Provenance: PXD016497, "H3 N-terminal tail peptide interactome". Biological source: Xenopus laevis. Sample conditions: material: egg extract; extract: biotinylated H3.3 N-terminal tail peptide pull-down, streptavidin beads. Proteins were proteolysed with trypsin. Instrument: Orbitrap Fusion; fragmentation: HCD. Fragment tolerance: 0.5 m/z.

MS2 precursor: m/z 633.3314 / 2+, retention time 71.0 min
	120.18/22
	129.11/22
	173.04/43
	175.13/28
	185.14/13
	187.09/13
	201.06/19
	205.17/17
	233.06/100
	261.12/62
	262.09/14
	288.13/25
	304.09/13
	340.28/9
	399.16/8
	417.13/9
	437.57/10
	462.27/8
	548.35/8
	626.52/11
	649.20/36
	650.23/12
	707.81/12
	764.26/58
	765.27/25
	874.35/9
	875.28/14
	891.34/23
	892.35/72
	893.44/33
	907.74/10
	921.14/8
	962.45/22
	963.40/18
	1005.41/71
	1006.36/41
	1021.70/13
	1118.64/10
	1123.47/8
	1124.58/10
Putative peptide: FLLQDTMELR 0.99
Calculated mass: 1264.6486 Da
Matched intensity: 65%
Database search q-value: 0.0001
Residues whose order the peaks leave open: none
Ions assigned: [(175.13, "y1"), (233.06, "a2"), (261.12, "b2"), (288.13, "y2"), (399.16, "y3-H2O"), (417.13, "y3"), (548.35, "y4"), (649.20, "y5"), (650.23, "y5 isotope"), (764.26, "y6"), (765.27, "y6 isotope"), (874.35, "y7-H2O"), (875.28, "y7-NH3"), (892.35, "y7"), (893.44, "y7 isotope"), (1005.41, "y8"), (1006.36, "y8 isotope"), (1118.64, "y9")]